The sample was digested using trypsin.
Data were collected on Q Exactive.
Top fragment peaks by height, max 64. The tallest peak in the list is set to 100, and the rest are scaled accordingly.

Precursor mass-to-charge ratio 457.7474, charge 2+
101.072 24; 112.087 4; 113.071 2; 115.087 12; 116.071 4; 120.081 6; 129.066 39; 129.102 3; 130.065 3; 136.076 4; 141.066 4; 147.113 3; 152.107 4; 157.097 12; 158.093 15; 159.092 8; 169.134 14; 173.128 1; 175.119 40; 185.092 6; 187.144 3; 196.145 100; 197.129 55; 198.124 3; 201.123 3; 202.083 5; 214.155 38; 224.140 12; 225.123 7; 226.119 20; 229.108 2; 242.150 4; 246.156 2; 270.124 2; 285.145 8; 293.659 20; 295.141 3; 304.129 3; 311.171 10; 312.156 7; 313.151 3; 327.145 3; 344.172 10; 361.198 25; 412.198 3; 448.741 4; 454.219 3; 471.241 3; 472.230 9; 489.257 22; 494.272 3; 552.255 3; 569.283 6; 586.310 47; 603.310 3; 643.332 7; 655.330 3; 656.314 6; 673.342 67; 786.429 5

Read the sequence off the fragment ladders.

Precursor (2+) at m/z 457.7474: neutral mass 913.480 Da.

The y ladder begins at 19.018 (water plus a proton) and is read from the C-terminus:
y1 175.119: +156.101 = R
y2 361.198: +186.079 = W
y3 489.257: +128.059 = Q
y4 586.310: +97.053 = P
y5 673.342: +87.032 = S
y6 786.429: +113.087 = L/I
Mass difference, last y ion to MH+: 128.06 = Q

We match the spectrum to QISPQWR, calculated mass 913.477 Da. Caveat: nothing in these steps tells L from I.

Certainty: firm
Peaks accounted for: {"673.34": "y5", "586.31": "y4", "175.12": "y1", "214.16": "a2", "361.20": "y2", "101.07": "a1", "489.26": "y3", "226.12": "PQ internal", "293.66": "y4 2+", "158.09": "y1-NH3", "224.14": "b2-H2O", "157.10": "SP-CO internal", "311.17": "b3-H2O", "344.17": "y2-NH3", "472.23": "y3-NH3", "285.15": "y4-NH3 2+", "159.09": "imm(W)", "225.12": "b2-NH3", "312.16": "b3-NH3", "185.09": "SP internal", "656.31": "y5-NH3", "569.28": "y4-NH3", "786.43": "y6", "242.15": "b2", "448.74": "prec-H2O 2+", "112.09": "imm(R-NH3)", "201.12": "IS internal", "313.15": "SPQ internal", "198.12": "PQ-CO internal", "412.20": "PQW internal", "295.14": "SPQ-H2O internal", "655.33": "y5-H2O", "173.13": "IS-CO internal"}